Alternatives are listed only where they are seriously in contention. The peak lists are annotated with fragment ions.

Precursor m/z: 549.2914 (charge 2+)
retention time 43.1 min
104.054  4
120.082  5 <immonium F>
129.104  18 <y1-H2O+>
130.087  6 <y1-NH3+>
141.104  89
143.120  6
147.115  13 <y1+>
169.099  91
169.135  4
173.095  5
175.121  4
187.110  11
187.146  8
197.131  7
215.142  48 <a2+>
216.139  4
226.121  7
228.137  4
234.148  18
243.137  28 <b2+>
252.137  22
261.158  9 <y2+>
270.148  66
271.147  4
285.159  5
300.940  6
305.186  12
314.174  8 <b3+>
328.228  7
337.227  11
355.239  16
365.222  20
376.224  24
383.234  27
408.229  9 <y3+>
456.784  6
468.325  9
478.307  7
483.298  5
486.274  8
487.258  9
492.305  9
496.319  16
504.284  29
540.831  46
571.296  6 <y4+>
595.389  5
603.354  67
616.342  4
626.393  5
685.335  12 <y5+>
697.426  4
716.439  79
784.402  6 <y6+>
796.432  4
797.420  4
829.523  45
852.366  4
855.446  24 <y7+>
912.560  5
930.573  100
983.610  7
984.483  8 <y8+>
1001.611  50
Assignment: LEAVNYFNK [near certain, 99%]
Modified residues: none | Elemental formula: C51H76N12O15 | Calculated monoisotopic mass: 1096.5553 Da | Cleavages seen: 8 of 8 | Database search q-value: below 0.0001 | Measured neutral mass: 1096.568 Da | Residues whose order the peaks leave open: none

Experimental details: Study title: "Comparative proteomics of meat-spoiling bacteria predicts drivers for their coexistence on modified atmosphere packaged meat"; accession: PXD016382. Sample conditions: material: bacterial cells; medium: meat simulation medium; time: exponential growth phase. Digested with trypsin. Acquisition: HCD on Q Exactive HF-X.